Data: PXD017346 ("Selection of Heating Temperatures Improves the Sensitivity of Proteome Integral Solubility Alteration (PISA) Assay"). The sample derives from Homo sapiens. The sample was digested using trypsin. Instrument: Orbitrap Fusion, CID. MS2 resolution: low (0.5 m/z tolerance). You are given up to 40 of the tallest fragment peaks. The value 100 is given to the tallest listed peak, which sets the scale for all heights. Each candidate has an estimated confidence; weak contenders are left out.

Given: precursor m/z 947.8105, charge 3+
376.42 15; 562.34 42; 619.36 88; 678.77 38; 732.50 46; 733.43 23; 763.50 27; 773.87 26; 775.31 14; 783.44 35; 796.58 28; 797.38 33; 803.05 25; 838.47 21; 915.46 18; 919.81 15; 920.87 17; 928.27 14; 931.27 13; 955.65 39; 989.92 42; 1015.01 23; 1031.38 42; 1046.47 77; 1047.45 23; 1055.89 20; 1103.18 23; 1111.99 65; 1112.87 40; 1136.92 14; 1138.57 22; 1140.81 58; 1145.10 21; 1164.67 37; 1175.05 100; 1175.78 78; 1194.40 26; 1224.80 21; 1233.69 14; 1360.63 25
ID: (+229.16)-AMEELQDQEGWEYASLIGWK(+229.16)
Match confidence: 99%
Formula: C123[13C]8H195N27[15N]2O39S
Protein's organism: Homo sapiens
Order not fixed by the main ion series: A1-D7, Q8-G10, S15-L16
Fragment matches:
376.42 15 [y1]; 562.34 42 [y2]; 619.36 88 [y3]; 678.77 38 [none]; 732.50 46 [y4]; 733.43 23 [y4 13C]; 763.50 27 [none]; 773.87 26 [b11^2]; 775.31 14 [none]; 783.44 35 [none]; 796.58 28 [none]; 797.38 33 [none]; 803.05 25 [none]; 838.47 21 [b12^2]; 915.46 18 [y6-NH3]; 919.81 15 [b13^2]; 920.87 17 [none]; 928.27 14 [none]; 931.27 13 [none]; 955.65 39 [b14^2]; 989.92 42 [b15-H2O^2]; 1015.01 23 [none]; 1031.38 42 [none]; 1046.47 77 [b7]; 1047.45 23 [b7 13C]; 1055.89 20 [b16^2]; 1103.18 23 [b17-H2O^2]; 1111.99 65 [b17^2]; 1112.87 40 [none]; 1136.92 14 [none]; 1138.57 22 [none]; 1140.81 58 [b18^2 or y17^2]; 1145.10 21 [none]; 1164.67 37 [none]; 1175.05 100 [none]; 1175.78 78 [none]; 1194.40 26 [none]; 1224.80 21 [b19-H2O^2]; 1233.69 14 [b19^2]; 1360.63 25 [b10]